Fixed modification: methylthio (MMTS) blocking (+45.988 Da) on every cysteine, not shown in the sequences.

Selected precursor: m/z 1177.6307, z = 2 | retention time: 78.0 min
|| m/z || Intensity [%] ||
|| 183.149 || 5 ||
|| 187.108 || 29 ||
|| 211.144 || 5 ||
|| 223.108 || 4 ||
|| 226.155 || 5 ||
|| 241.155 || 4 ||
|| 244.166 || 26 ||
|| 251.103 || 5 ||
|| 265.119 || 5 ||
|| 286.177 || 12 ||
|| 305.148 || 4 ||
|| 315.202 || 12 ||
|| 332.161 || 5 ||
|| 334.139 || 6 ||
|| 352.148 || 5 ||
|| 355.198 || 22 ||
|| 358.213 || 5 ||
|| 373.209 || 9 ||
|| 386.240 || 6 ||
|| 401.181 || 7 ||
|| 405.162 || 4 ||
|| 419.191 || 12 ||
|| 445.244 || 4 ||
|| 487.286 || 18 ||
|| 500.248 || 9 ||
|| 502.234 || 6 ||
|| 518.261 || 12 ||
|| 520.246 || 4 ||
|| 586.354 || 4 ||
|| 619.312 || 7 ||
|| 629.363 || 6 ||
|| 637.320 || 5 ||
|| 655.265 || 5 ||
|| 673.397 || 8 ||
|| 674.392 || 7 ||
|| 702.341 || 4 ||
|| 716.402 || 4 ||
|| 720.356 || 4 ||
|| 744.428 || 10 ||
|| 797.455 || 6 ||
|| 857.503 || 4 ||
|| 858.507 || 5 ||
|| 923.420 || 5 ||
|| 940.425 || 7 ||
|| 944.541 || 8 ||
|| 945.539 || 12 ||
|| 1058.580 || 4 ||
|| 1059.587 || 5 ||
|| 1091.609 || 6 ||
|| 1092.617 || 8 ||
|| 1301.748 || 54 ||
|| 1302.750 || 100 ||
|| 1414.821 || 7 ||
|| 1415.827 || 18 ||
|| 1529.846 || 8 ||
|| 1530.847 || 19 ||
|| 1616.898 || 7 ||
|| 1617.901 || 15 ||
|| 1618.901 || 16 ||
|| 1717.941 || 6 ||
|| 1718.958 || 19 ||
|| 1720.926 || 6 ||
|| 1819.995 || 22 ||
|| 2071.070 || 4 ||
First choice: SVVSYTTSDLPIFSLASVTAAPK [99%]
Modified residues: none | Elemental formula: C107H172N24O35 | Theoretical neutral mass: 2353.2417 Da | Share of listed intensity explained: 52% | Bonds covered: 18 of 22 | Observed mass: 2353.247 Da | Stretches of unproven order: S1-V2, Y5-T6, P11-I12, P22-K23
Assigned peaks: 183.149 is LP-CO internal, 187.108 is b(2), 211.144 is LP internal, 223.108 is SY-CO internal, 226.155 is y(2)-H2O, 244.166 is y(2), 251.103 is SY internal, 265.119 is YT internal, 286.177 is b(3), 315.202 is y(3), 334.139 is SYT-H2O internal, 352.148 is SYT internal, 355.198 is b(4)-H2O, 358.213 is PIF internal, 373.209 is b(4), 386.240 is y(4), 405.162 is TTSD internal, 445.244 is PIFS internal, 487.286 is y(5), 518.261 is b(5)-H2O, 586.354 is y(6), 619.312 is b(6)-H2O, 629.363 is PIFSLA internal, 637.320 is b(6), 673.397 is y(7), 720.356 is b(7)-H2O, 744.428 is y(8), 857.503 is y(9), 940.425 is b(9), 944.541 is y(10), 1091.609 is y(11), 1092.617 is y(11) isotope, 1301.748 is y(13), 1414.821 is y(14), 1529.846 is y(15), 1616.898 is y(16), 1717.941 is y(17)

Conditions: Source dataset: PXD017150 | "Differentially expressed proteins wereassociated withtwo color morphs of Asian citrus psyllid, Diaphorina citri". The analysed material came from Diaphorina citri. Protease: trypsin. The experiment used Q Exactive as its mass spectrometer.